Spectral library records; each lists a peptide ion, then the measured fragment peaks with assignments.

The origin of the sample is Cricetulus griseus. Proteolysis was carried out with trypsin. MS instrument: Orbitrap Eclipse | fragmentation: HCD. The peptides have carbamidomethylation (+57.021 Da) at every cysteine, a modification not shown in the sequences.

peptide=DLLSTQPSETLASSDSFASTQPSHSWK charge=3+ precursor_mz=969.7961
171.077/39 = int ST-H2O
175.119/39
181.626/44
189.087/35 = int ST
201.124/526 = a2
212.103/37 = int TQ-H2O
229.119/679 = b2
230.113/42 = int TQ
281.125/38
284.161/45
296.125/52 = int PSE-H2O
297.181/35
299.136/64 = int STQ-H2O
314.135/64 = int PSE
317.146/53 = int STQ
333.193/41 = y2
342.203/345 = b3
397.173/72
399.188/39
411.225/86 = b4-H2O
415.183/97 = int PSET
420.225/89 = y3
429.235/146 = b4
494.262/84
508.204/36
510.257/55
512.273/105 = b5-H2O
528.267/70 = int PSETL
557.284/45 = y4
581.295/43
599.305/90 = int PSETLA
622.320/53
640.332/53 = b6-H2O
658.342/51 = b6
741.369/487 = y6
852.403/71 = y7-NH3
861.891/54 = y16^2
869.427/48 = y7
888.397/61
918.935/40
1057.508/187 = y9
1076.993/53 = y20^2
1107.508/41
1116.515/113 = y21-H2O^2
1117.016/169 = y21-NH3^2
1125.521/999 = y21^2
1128.545/156 = y10
1180.544/83 = y22-H2O^2
1181.043/203 = y22-NH3^2
1189.550/35 = y22^2
1190.052/60 = y22^2 isotope
1240.074/85 = y23^2
1275.082/53 = y24-NH3^2
1275.599/97
1283.590/125 = y24^2
1284.090/227 = y24^2 isotope
1362.644/136 = y12
1477.670/70 = y13
1509.672/35
1564.703/120 = y14
1651.735/208 = y15
1722.773/165 = y16
1835.859/36 = y17
1936.900/36 = y18
Estimated confidence: near certain

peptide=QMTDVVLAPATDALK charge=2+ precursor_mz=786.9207
147.113/48 = y1
167.082/97
184.108/156
200.140/47
214.101/45
217.082/70 = int TD
228.135/62
232.112/171 = a2
242.096/66 = b2-H2O
243.080/63 = b2-NH3
260.107/170 = b2
260.197/30 = y2
270.145/36 = int PAT
316.151/60 = int TDV
331.235/64 = y3
343.144/51 = b3-H2O
344.128/79 = b3-NH3
348.123/38 = int MTD
361.155/76 = b3
385.173/77 = int PATD
391.199/42
415.220/42 = int TDVV
419.197/33
441.145/105
444.210/38
446.262/47 = y4
447.192/59 = int MTDV
456.210/102 = int PATDA
458.171/187 = b4-H2O
459.156/346 = b4-NH3
476.182/111 = b4
512.219/37
529.245/34
530.229/147
540.214/30
546.261/41
547.257/70 = a5
547.310/68 = y5
557.241/135 = b5-H2O
558.225/288 = b5-NH3
569.295/82 = int PATDAL
575.251/160 = b5
629.298/29
640.332/60
656.309/108 = b6-H2O
657.294/159 = b6-NH3
674.319/80 = b6
697.390/43 = y7-H2O
715.400/999 = y7
753.415/36
768.910/61
769.401/101
770.382/42 = b7-NH3
777.915/516 = precursor-H2O^2
840.430/99 = b8-H2O
843.422/33
899.521/913 = y9
971.482/30
998.590/780 = y10
1084.564/67
1097.658/170 = y11
1212.684/169 = y12
1313.733/356 = y13
1346.697/32
Estimated confidence: near certain

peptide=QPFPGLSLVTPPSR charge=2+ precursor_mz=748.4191
129.102/27
136.076/32
147.113/12
155.082/22 = int PG
159.092/14
171.113/18 = int GL
173.129/26 = int LS-CO
175.119/29 = y1
181.097/16
181.628/23
187.072/17
201.124/20 = int LS
208.108/86 = b2-H2O
209.092/16 = b2-NH3
217.134/14
226.119/38 = b2
240.171/19
242.150/11
268.166/26 = int PGL
300.156/13
302.151/28 = int FPG
337.188/27
355.177/16 = b3-H2O
355.199/23 = int PGLS
356.161/36 = b3-NH3
359.205/19 = y3
368.161/14
373.188/78 = b3
387.240/20
425.219/18
439.231/24 = y4-NH3
453.214/28 = b4-NH3
456.257/264 = y4
468.283/18 = int PGLSL
482.241/22
510.236/158 = b5-NH3
557.306/141 = y5
562.329/151 = y11^2
567.352/15 = int PGLSLV
595.325/53
623.320/60 = b6-NH3
635.862/83 = y12^2
656.374/109 = y6
668.399/19
692.342/32
710.353/23 = b7-NH3
717.399/20
726.304/15
730.408/12
730.905/14
739.413/999 = precursor-H2O^2
769.458/84 = y7
805.424/20
837.459/14
856.490/238 = y8
957.502/22
969.575/41 = y9
970.406/13
1022.569/16 = b10-H2O
1023.551/19 = b10-NH3
1026.595/55 = y10
1123.648/225 = y11
1196.579/15
1270.716/102 = y12
Estimated confidence: near certain